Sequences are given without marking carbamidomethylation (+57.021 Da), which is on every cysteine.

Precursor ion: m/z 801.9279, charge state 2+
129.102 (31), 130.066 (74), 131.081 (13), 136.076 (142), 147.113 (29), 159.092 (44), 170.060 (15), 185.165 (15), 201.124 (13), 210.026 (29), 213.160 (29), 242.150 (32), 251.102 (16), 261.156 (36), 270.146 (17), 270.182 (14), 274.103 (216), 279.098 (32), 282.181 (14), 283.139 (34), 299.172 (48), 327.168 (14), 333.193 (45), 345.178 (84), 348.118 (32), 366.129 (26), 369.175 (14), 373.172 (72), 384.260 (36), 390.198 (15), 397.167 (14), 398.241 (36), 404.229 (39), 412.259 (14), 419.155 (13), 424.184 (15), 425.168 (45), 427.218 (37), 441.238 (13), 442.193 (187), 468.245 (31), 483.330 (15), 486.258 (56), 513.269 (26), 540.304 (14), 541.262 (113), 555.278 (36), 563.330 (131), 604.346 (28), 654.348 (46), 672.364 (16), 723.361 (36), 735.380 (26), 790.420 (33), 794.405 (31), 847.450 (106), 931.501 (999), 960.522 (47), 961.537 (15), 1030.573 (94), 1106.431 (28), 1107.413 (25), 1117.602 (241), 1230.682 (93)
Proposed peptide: TGDVLSVPVGDAFLGR
Confidence in the match: highly likely, 90%
Alternative assignments: none found
PTMs: none
Molecular formula: C71H115N19O23
Precursor mass error: -0.0 ppm
Intensity explained: 57%
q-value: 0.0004
Observed mass: 1601.841 Da
Order not shown by the fragments: T1-D3, P8-V9, G10-D11, A12-R16
Peak assignments: 563.330: y5; 735.380: y7; 931.501: y9; 1030.573: y10; 1117.602: y11; 1230.682: y12; 274.103: b3; 373.172: b4; 486.258: b5; 672.364: b7; 468.245: b5-18; 555.278: b6-18; 654.348: b7-18; 131.081: a2; 345.178: a4; 185.165: VL-28 internal; 201.124: LS internal; 213.160: VL internal; 369.175: PVGD internal

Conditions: The digesting enzyme was trypsin. Precursors were fragmented using HCD; instrument: Q Exactive.